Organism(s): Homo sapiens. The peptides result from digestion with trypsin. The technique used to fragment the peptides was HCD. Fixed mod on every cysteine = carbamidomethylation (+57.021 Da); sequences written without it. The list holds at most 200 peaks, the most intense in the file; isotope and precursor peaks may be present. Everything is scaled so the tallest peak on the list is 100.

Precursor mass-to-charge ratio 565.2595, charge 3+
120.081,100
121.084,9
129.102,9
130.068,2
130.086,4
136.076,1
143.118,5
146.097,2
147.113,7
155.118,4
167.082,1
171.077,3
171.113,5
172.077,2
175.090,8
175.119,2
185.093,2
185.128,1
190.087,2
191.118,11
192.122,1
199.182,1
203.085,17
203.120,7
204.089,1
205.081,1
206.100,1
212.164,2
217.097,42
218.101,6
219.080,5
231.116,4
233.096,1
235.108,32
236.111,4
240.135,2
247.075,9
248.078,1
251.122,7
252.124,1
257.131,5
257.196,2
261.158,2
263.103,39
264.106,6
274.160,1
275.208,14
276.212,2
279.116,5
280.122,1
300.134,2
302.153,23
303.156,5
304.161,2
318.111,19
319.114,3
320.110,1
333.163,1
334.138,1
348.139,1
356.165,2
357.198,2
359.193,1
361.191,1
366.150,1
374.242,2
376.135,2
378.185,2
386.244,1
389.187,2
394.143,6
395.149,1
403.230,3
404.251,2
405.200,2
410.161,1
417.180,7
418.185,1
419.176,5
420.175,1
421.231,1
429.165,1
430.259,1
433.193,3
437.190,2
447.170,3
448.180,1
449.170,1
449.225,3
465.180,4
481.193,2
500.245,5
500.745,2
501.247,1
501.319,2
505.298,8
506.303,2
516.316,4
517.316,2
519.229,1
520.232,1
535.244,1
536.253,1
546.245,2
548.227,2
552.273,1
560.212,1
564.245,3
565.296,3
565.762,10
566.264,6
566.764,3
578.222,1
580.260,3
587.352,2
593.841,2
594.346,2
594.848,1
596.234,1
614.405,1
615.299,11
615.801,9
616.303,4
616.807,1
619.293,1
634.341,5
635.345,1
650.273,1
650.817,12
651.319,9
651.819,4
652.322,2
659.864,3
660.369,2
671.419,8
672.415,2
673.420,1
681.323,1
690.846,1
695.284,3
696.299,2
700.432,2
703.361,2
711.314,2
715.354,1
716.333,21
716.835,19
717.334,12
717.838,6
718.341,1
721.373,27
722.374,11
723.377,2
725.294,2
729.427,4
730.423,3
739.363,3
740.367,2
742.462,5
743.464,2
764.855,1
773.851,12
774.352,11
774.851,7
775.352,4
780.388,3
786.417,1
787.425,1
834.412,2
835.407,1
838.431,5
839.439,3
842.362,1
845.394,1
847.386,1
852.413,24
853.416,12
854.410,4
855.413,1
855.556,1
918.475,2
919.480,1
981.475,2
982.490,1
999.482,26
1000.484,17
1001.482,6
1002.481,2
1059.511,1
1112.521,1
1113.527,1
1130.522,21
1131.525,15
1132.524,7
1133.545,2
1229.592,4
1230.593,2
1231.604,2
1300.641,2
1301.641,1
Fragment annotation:
147.11 y1 +K
275.21 y2 +K
404.25 y3 +E
505.30 y4 +T
634.34 y5 +E
721.37 y6 +S
361.19 y6(2+)
852.41 y7 +M
999.48 y8 +F
500.25 y8(2+)
1130.52 y9 +M
1229.59 y10 +V
615.30 y10(2+)
650.82 y11(2+) +A
716.33 y12(2+) +M
773.85 y13(2+) +D
263.10 b2 +FD
394.14 b3 +M
465.18 b4 +A
695.28 b6 +VM
842.36 b7 +F
129.10 y1-H2O
130.09 y1-NH3
257.20 y2-H2O
386.24 y3-H2O
703.36 y6-H2O
981.48 y8-H2O
1112.52 y9-H2O
376.14 b3-H2O
447.17 b4-H2O
235.11 a2
366.15 a3
847.39 precursor(2+)
143.12 internal AV-CO
171.11 internal AV
175.09 internal MA-CO
203.09 internal MA
203.12 internal VM-CO
219.08 internal MS
231.12 internal VM
247.08 internal DM
251.12 internal MF-CO
279.12 internal MF
302.15 internal MAV
318.11 internal DMA
359.19 internal TEK
378.19 internal VMF
417.18 internal DMAV
433.19 internal MAVM
449.17 internal MSET
449.23 internal AVMF
120.08 immonium F
121.08 immonium F isotope
204.09 internal MA isotope
236.11 a2 isotope
248.08 internal DM isotope
252.12 internal MF-CO isotope
264.11 b2 isotope
276.21 y2 isotope
280.12 internal MF isotope
303.16 internal MAV isotope
304.16 internal MAV 2nd isotope
319.11 internal DMA isotope
395.15 b3 isotope
418.19 internal DMAV isotope
500.75 y8(2+) isotope
501.25 y8(2+) 2nd isotope
506.30 y4 isotope
615.80 y10(2+) isotope
616.30 y10(2+) 2nd isotope
616.81 y10(2+) 3rd isotope
635.35 y5 isotope
651.32 y11(2+) isotope
651.82 y11(2+) 2nd isotope
652.32 y11(2+) 3rd isotope
716.84 y12(2+) isotope
717.33 y12(2+) 2nd isotope
717.84 y12(2+) 3rd isotope
722.37 y6 isotope
723.38 y6 2nd isotope
774.35 y13(2+) isotope
774.85 y13(2+) 2nd isotope
775.35 y13(2+) 3rd isotope
853.42 y7 isotope
1000.48 y8 isotope
1001.48 y8 2nd isotope
1002.48 y8 3rd isotope
1113.53 y9-H2O isotope
1131.53 y9 isotope
1132.52 y9 2nd isotope
1230.59 y10 isotope
1231.60 y10 2nd isotope
Top hit: FDMAVMFMSETEKK (confidence 0.99)
PTMs: none
Chemical formula: C74H116N16O23S3
Theoretical neutral mass: 1692.7561 Da
Mass error: +0.3 ppm
Matched intensity: 74%
Backbone bonds with an ion: 13 of 13
Protein's organism: Homo sapiens
Stretches of unproven order: none